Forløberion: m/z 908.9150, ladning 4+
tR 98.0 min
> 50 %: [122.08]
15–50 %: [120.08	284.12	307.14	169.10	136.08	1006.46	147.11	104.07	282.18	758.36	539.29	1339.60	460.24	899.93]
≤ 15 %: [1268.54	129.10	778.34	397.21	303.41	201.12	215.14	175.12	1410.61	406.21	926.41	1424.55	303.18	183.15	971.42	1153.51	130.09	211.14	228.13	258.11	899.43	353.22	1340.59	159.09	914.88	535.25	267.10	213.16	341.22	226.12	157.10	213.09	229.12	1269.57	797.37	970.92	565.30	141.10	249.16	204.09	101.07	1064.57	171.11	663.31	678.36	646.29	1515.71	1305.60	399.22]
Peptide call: KAHC[Trioxidation]LSEVEHDTM[Oxidation]PADLPAIAADFVEDQEVC[Carbamidomethyl]K
Estimated confidence: outside chance
Observed mass: 3631.631 Da
Peak annotations: 101.07 imm Q | 120.08 imm F | 129.10 y1-H2O | 130.09 y1-NH3 | 147.11 y1 | 258.11 int. AAD | 282.18 int. LPA | 284.12 int. PAD | 307.14 y2 | 353.22 int. PAIA | 397.21 int. PADL | 406.21 y3 | 535.25 y4 | 565.30 int. PADLPA | 646.29 y5-NH3 | 663.31 y5 | 778.34 y6 | 914.88 b16²⁺ | 971.42 b17²⁺ | 1006.46 y8 | 1153.51 y9 | 1268.54 y10 | 1305.60 b24-NH3²⁺ | 1339.60 y11 | 1410.61 y12

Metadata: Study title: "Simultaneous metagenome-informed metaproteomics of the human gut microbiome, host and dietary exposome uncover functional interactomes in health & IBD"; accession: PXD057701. The study's record names Homo sapiens and Mus musculus. The peptides come from proteins digested with trypsin. Fragmentation: HCD.